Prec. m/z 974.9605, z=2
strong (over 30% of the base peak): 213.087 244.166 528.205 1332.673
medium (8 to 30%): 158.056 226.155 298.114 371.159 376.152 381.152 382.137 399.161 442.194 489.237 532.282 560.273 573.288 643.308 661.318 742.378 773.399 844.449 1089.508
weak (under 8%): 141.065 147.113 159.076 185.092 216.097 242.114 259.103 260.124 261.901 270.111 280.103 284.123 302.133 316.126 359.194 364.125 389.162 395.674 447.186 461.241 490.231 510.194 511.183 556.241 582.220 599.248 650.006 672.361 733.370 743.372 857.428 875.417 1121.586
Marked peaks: 147.11: y(1); 244.17: y(2); 359.19: y(3); 573.29: y(5); 672.36: y(6); 773.40: y(7); 844.45: y(8); 1332.67: y(12); 158.06: b(1); 259.10: b(2); 316.13: b(3); 226.16: y(2)-H2O; 298.11: b(3)-H2O; 399.16: b(4)-H2O; 528.21: b(5)-H2O; 599.25: b(6)-H2O; 141.07: internal TG-H2O; 159.08: internal TG; 185.09: internal PD-CO; 213.09: internal PD; 242.11: internal TGT-H2O; 260.12: internal TGT; 284.12: internal APD; 302.13: internal TEA; 376.15: internal PDY; 447.19: internal APDY; 489.24: internal PDYL; 560.27: internal PDYLA; 661.32: internal PDYLAT
Ranking: {"[Carbamyl]-NTGTEAPDYLATVDVDPK": "very high, 99%"}
Chemical formula: C83H129N21O33
Calculated monoisotopic mass: 1947.9062 Da
Precursor mass error: +0.1 ppm
Bonds covered: 11 of 17
Taxon: Homo sapiens
Stretches of unproven order: T4-A6, P7-L10, D14-V15

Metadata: Derived from Homo sapiens. Digest: trypsin. Fragmentation was done with HCD.